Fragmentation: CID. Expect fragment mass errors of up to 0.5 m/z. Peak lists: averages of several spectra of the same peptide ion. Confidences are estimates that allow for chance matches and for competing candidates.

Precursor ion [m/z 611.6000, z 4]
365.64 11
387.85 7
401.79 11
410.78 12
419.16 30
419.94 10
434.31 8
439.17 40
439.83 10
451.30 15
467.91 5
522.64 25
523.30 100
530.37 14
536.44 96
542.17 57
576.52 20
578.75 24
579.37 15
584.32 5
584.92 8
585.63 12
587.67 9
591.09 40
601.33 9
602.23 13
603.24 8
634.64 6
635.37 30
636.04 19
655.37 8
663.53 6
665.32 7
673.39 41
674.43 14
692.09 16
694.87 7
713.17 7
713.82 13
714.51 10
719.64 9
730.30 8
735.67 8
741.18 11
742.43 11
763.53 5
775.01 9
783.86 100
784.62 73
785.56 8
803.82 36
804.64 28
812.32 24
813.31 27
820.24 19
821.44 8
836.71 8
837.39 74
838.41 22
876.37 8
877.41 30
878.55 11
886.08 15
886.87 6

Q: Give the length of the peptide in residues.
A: Length: 14 residues.

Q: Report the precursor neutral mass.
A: M = (m/z − 1.00728) × 4 = 2442.371 Da.

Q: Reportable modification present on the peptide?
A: Yes, this peptide has an iTRAQ 8-plex tag on the N-terminus, an iTRAQ 8-plex tag on K10, carbamidomethylation on C13 and an iTRAQ 8-plex tag on K14.

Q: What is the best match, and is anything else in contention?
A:
1) [iTRAQ8plex]-EPAAFGPSLK[iTRAQ8plex]PEC[Carbamidomethyl]K[iTRAQ8plex] 99%

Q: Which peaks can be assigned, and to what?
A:
y4++	419.16
y1	451.30
y8+++	523.30
y9+++	542.17
b3-H2O	584.32
y10+++	591.09
b3	602.23
b4-H2O	655.37
b4	673.39
b4 13C	674.43
y7++	735.67
y8++	783.86
b10++	803.82
y4	837.39
y4 13C	838.41
b6	877.41
b6 13C	878.55
y10++	886.08